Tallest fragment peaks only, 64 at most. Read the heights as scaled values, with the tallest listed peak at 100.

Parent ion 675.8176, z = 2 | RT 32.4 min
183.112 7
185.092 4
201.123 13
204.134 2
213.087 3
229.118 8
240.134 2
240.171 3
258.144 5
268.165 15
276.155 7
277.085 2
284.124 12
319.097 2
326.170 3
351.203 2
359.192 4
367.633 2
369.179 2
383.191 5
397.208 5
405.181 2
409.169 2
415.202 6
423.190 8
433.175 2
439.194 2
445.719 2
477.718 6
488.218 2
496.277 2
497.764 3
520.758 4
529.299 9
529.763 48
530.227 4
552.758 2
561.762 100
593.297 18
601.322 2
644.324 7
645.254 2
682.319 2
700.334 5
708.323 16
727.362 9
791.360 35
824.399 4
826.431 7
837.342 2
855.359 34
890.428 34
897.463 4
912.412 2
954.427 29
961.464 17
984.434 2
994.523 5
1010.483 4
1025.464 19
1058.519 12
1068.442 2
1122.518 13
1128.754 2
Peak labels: 276.155 y2 | 423.190 y3 | 593.297 y5 | 708.323 y6 | 855.359 y7 | 954.427 y8 | 477.718 y8++ | 1025.464 y9 | 1122.518 y10 | 561.762 y10++ | 229.118 b2 | 326.170 b3 | 397.208 b4 | 496.277 b5 | 258.144 y2-H2O | 359.192 y3-CH4SO | 405.181 y3-H2O | 529.299 y5-CH4SO | 644.324 y6-CH4SO | 791.360 y7-CH4SO | 837.342 y7-H2O | 890.428 y8-CH4SO | 445.719 y8-CH4SO++ | 961.464 y9-CH4SO | 1058.519 y10-CH4SO | 529.763 y10-CH4SO++ | 552.758 y10-H2O++ | 201.123 a2 | 185.092 DP-CO internal | 213.087 DP internal | 268.165 PAV internal | 277.085 M[Oxidation]E internal | 284.124 DPA internal | 383.191 DPAV internal | 415.202 PAVM[Oxidation] internal | 433.175 AVM[Oxidation]D internal | 530.227 PAVM[Oxidation]D internal
Plausible peptides:
  LDPAVM[Oxidation]DGLM[Oxidation]EK - 99%
Chemical formula: C56H95N13O21S2
Calculated mass: 1349.6207 Da
Precursor mass error: -0.0 ppm
Matched intensity: 85%
Bonds covered: 8 of 11
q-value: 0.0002
Protein match: Hydrolase, haloacid dehalogenase-like family (CT1315, Q8KCU5)
Location: 786-797
Species: Chlorobaculum tepidum
Precursor neutral mass: 1349.621 Da
Residues the ladder does not order: L1-D2, G8-L9, E11-K12

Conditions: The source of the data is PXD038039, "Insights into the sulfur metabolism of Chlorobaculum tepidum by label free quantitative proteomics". Source species: Chlorobaculum tepidum TLS. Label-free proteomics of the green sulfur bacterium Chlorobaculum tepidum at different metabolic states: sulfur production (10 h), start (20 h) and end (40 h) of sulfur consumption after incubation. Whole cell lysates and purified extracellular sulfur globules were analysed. Experimental condition: material: extracellular sulfur globules; time: 20 hours post incubation. Digestion protease: trypsin. Dissociation method: HCD.